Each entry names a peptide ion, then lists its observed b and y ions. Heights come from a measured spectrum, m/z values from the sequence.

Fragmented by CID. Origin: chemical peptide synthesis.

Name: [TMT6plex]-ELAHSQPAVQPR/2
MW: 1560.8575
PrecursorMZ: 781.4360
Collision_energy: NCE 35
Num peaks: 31
272.172 9 y2
359.213 49 b1
400.230 10 y3
441.743 1 y8++
448.245 7 b6++
472.297 52 b2
496.772 4 b7++
499.299 4 y4
510.273 6 y9++
532.290 28 b8++
543.334 77 b3
545.791 9 y10++
570.336 7 y5
581.825 14 b9++
602.333 9 y11++
645.854 14 b10++
667.389 97 y6
680.393 77 b4
694.380 4 b11++
767.425 36 b5
795.447 17 y7
882.479 100 y8
895.484 65 b6
992.536 3 b7
1019.538 91 y9
1063.573 10 b8
1090.575 59 y10
1162.642 17 b9
1203.659 46 y11
1290.700 26 b10
1387.753 10 b11

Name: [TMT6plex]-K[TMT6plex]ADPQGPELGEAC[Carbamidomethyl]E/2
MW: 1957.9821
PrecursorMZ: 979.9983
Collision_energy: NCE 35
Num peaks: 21
308.091 1 y2
565.192 1 y5
587.428 5 b1
641.364 10 b8++
658.465 4 b2
678.276 2 y6
697.906 10 b9++
726.417 3 b10++
773.492 100 b3
790.938 20 b11++
826.456 15 b12++
904.372 5 y8
906.472 9 b13++
961.393 7 y9
998.604 8 b5
1055.625 5 b6
1186.505 52 y11
1281.720 3 b8
1301.531 1 y12
1394.804 3 b9
1580.868 1 b11

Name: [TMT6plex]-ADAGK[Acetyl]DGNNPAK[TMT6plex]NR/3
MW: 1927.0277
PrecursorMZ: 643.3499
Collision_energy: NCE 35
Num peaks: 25
301.207 2 b1
407.758 12 y5++
415.216 2 b6++
416.234 22 b2
464.780 9 y6++
487.271 2 b3
500.749 1 b8++
521.801 2 y7++
544.293 4 b4
550.312 100 y8++
557.770 4 b9++
607.826 3 y9++
714.398 5 b5
717.457 2 y4
721.389 3 y11++
756.908 27 y12++
814.510 8 y5
820.444 3 b12++
829.425 35 b6
877.465 11 b13++
886.447 23 b7
928.553 11 y6
1000.490 2 b8
1099.617 2 y8
1114.533 2 b9

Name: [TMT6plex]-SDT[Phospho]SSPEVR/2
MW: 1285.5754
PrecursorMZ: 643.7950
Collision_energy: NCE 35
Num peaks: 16
274.187 79 y2
317.202 4 b1
403.230 3 y3
432.229 47 b2
485.698 1 y8++
500.283 69 y4
587.315 19 y5
613.243 17 b3
674.347 100 y6
700.275 2 b4
787.307 20 b5
855.361 10 y7
884.360 2 b6
970.388 1 y8
1013.403 45 b7
1112.471 10 b8

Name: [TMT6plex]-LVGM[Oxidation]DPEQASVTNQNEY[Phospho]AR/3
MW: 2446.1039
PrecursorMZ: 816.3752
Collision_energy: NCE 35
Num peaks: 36
246.156 1 y2
343.254 7 b1
430.669 2 y6++
442.323 10 b2
487.690 8 y7++
489.186 20 y3
499.344 3 b3
538.214 22 y8++
587.748 11 y9++
618.228 16 y4
631.264 16 y10++
646.380 13 b4
666.783 13 y11++
730.812 12 y12++
732.271 41 y5
761.406 44 b5
795.333 100 y13++
843.860 20 y14++
858.459 40 b6
860.330 10 y6
901.373 4 y15++
974.373 41 y7
987.502 30 b7
1003.401 6 y17++
1052.936 6 y18++
1075.420 87 y8
1115.560 16 b8
1174.489 9 y9
1186.598 18 b9
1261.521 12 y10
1273.630 8 b10
1332.558 4 y11
1372.698 13 b11
1460.617 1 y12
1473.746 10 b12
1587.789 1 b13

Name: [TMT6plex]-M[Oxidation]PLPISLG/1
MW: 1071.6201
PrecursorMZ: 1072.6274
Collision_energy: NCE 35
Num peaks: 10
377.206 33 b1
474.258 4 b2
486.292 34 y5
587.342 77 b3
599.376 2 y6
684.395 3 b4
696.429 71 y7
797.479 68 b5
884.511 40 b6
997.595 100 b7

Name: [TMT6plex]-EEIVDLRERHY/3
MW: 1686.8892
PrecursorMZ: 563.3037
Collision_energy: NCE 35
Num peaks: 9
319.140 1 y2
437.238 100 y6++
475.241 1 y3
488.255 3 b2
601.339 3 b3
607.335 2 b8++
685.385 4 b9++
753.915 1 b10++
815.435 40 b5

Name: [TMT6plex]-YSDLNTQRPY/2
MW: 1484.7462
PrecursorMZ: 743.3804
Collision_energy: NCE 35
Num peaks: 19
279.134 8 y2
393.234 9 b1
435.235 3 y3
480.266 5 b2
547.267 19 y9++
563.294 5 y4
595.292 100 b3
604.317 86 b8++
652.843 33 b9++
664.341 6 y5
708.377 9 b4
778.384 6 y6
822.419 13 b5
891.468 88 y7
923.467 7 b6
1006.495 6 y8
1051.526 9 b7
1093.527 17 y9
1207.627 2 b8

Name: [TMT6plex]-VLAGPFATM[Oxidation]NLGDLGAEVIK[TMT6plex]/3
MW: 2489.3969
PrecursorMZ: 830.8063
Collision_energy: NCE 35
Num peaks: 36
294.718 1 y3++
329.239 16 b1
359.239 9 y4++
376.276 100 y1
442.323 10 b2
489.360 91 y2
513.360 24 b3
565.835 6 y9++
570.381 12 b4
588.428 40 y3
622.377 4 y10++
667.434 7 b5
679.398 9 y11++
717.471 50 y4
752.916 22 y12++
788.508 41 y5
803.440 44 y13++
814.502 28 b6
845.529 46 y6
885.540 15 b7
912.492 9 y15++
958.613 16 y7
986.587 21 b8
989.529 7 y17++
1025.048 6 y18++
1073.640 10 y8
1081.590 7 y19++
1130.662 18 y9
1133.623 6 b9
1243.746 3 y10
1247.666 7 b10
1360.750 4 b11
1417.771 3 b12
1504.824 18 y12
1532.798 4 b13
1645.882 1 b14

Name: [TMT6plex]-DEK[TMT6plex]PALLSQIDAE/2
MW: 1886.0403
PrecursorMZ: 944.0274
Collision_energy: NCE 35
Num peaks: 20
345.197 5 b1
474.240 2 b2
556.839 9 b6++
613.381 13 b7++
656.897 7 b8++
662.299 1 y6
707.411 7 y11++
720.927 37 b9++
777.469 25 b10++
831.498 10 b3
834.982 100 b11++
870.501 32 b12++
999.588 3 b5
1056.557 4 y10
1112.672 6 b6
1225.756 7 b7
1312.788 2 b8
1413.815 1 y11
1440.846 1 b9
1542.858 2 y12

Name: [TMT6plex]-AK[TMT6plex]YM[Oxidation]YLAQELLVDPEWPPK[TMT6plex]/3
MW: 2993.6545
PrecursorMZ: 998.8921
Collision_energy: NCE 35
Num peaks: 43
376.276 20 y1
411.268 1 b3++
473.328 8 y2
491.782 5 y6++
549.295 3 y7++
566.317 2 b5++
570.381 53 y3
622.859 3 b6++
655.371 2 y9++
658.465 11 b2
711.913 2 y10++
722.407 9 b8++
756.461 17 y4
776.435 1 y11++
786.928 38 b9++
821.529 3 b3
840.464 3 y12++
843.470 61 b10++
875.982 2 y13++
885.503 13 y5
900.013 66 b11++
932.525 4 y14++
949.547 100 b12++
968.564 11 b4
982.556 62 y6
1007.060 43 b13++
1055.587 2 b14++
1087.574 2 y16++
1097.583 36 y7
1120.108 29 b15++
1131.627 2 b5
1196.651 16 y8
1213.148 75 b16++
1244.711 3 b6
1261.674 5 b17++
1309.735 6 y9
1310.200 5 b18++
1315.748 3 b7
1422.819 1 y10
1443.807 2 b8
1551.862 1 y11
1685.934 1 b10
1898.086 1 b12

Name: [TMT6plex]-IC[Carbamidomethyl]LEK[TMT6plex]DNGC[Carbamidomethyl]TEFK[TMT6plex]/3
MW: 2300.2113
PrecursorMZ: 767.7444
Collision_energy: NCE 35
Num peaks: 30
343.254 9 b1
376.276 31 y1
377.221 4 y4++
485.747 4 y6++
503.285 7 b2
523.344 24 y2
542.768 4 y7++
551.838 11 b5++
600.282 28 y8++
609.352 100 b6++
616.369 9 b3
652.387 15 y3
666.373 28 b7++
694.884 11 b8++
745.412 43 b4
753.434 19 y4
774.899 4 b9++
778.911 13 y9++
825.423 11 b10++
843.432 6 y10++
889.945 43 b11++
899.974 15 y11++
913.465 4 y5
963.479 13 b12++
970.487 13 y6
979.989 35 y12++
1084.529 35 y7
1102.669 26 b5
1199.556 6 y8
1217.696 6 b6

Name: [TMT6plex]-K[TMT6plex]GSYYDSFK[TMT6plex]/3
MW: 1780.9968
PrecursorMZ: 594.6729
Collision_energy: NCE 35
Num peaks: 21
294.218 3 b1++
322.728 5 b2++
366.244 15 b3++
376.276 18 y1
447.776 20 b4++
523.344 13 y2
529.308 25 b5++
569.785 2 y7++
587.428 100 b1
610.376 75 y3
630.337 17 b7++
703.871 8 b8++
725.403 23 y4
731.482 2 b3
888.466 12 y5
894.545 2 b4
1051.530 3 y6
1057.608 2 b5
1138.562 1 y7
1172.635 5 b6
1195.583 3 y8